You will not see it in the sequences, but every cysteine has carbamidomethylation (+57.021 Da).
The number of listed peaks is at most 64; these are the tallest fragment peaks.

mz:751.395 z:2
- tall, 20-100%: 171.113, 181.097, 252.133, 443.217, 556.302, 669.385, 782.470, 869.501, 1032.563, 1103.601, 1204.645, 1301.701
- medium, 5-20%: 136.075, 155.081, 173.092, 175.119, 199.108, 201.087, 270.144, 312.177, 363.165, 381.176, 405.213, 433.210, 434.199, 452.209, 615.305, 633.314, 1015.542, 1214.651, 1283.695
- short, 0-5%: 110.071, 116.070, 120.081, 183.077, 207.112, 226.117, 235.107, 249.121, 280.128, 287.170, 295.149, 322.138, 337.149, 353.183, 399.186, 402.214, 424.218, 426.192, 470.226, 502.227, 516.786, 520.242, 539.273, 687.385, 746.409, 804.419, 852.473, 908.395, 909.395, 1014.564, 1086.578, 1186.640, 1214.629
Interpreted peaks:
m/z 175.119: y1
m/z 312.177: y2
m/z 443.217: y3
m/z 556.302: y4
m/z 669.385: y5
m/z 782.470: y6
m/z 869.501: y7
m/z 1032.563: y8
m/z 516.786: y8^2+
m/z 1103.601: y9
m/z 1204.645: y10
m/z 1301.701: y11
m/z 201.087: b2
m/z 399.186: b4
m/z 470.226: b5
m/z 295.149: y2-17
m/z 426.192: y3-17
m/z 539.273: y4-17
m/z 852.473: y7-17
m/z 1015.542: y8-17
m/z 1086.578: y9-17
m/z 1186.640: y10-18
m/z 1283.695: y11-18
m/z 183.077: b2-18
m/z 280.128: b3-18
m/z 381.176: b4-18
m/z 452.209: b5-18
m/z 173.092: a2
m/z 270.144: a3
m/z 171.113: int. PT-28
m/z 181.097: int. PT-18
m/z 199.108: int. PT
m/z 207.112: int. AY-28
m/z 235.107: int. AY
m/z 322.138: int. AYS
m/z 433.210: int. PTAY
m/z 520.242: int. PTAYS
m/z 110.071: immonium H
m/z 136.075: immonium Y
Candidate peptides: {"EAPTAYSLLIMHR": "99%"}
Theoretical neutral mass: 1500.7759 Da | Cleavages seen: 11 of 12 | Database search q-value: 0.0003 | Precursor neutral mass: 1500.775 Da

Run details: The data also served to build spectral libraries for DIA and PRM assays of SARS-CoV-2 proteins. Digestion protease: trypsin. Data acquired on Orbitrap Fusion Lumos.